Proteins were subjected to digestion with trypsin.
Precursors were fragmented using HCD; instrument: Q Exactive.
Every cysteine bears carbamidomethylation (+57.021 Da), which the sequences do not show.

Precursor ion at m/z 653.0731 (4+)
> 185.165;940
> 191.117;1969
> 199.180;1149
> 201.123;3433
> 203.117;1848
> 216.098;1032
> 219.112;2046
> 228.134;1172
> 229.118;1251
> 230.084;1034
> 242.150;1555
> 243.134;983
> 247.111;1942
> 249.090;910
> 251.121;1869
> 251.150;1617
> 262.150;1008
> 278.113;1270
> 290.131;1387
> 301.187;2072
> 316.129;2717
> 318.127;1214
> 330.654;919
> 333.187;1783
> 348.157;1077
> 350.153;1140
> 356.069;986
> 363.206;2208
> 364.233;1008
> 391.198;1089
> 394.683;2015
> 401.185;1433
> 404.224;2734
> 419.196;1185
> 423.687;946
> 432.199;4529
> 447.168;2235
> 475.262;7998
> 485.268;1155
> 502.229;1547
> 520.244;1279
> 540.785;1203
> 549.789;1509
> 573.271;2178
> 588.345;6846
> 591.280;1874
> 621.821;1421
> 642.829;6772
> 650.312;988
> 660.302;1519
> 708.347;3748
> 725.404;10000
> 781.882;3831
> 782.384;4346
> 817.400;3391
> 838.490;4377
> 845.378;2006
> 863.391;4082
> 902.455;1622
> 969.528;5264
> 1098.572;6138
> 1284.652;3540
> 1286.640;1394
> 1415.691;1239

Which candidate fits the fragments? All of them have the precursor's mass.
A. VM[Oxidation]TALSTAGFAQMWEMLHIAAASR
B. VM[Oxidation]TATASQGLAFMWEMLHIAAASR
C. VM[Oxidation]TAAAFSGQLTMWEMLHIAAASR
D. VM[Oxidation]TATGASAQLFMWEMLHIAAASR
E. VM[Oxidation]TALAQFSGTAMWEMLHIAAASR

Answer: B

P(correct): 99%
Fragment ions: y7 at 725.404, y5 at 475.262, y6 at 588.345, y11 2+ at 642.829, y10 at 1098.572, y9 at 969.528, y8 at 838.490, y13 2+ isotope at 782.384, b9 at 863.391, y13 2+ at 781.882, y12 2+ at 708.347, y11 at 1284.652, y14 2+ at 817.400, y4 at 404.224, int(WE) at 316.129, int(MWE) at 447.168, y7 2+ at 363.206, b6-H2O at 573.271, int(AF) at 219.112, b9-H2O at 845.378, int(AF-CO) at 191.117, b2 at 247.111, b6 at 591.280, y3 at 333.187, y16 2+ at 902.455, int(LH) at 251.150, int(GLA) at 242.150, b5-H2O at 502.229, b7-H2O at 660.302, y10 2+ at 549.789, b4-H2O at 401.185, int(MW-CO) at 290.131, b5 at 520.244, y12 at 1415.691, int(MW) at 318.127, y10-H2O 2+ at 540.785, b4 at 419.196, y9 2+ at 485.268, int(AFM) at 350.153, a4 at 391.198, b3 at 348.157, int(SQ) at 216.098, y2 at 262.150, int(LHI) at 364.233, int(M[Oxidation]T) at 249.090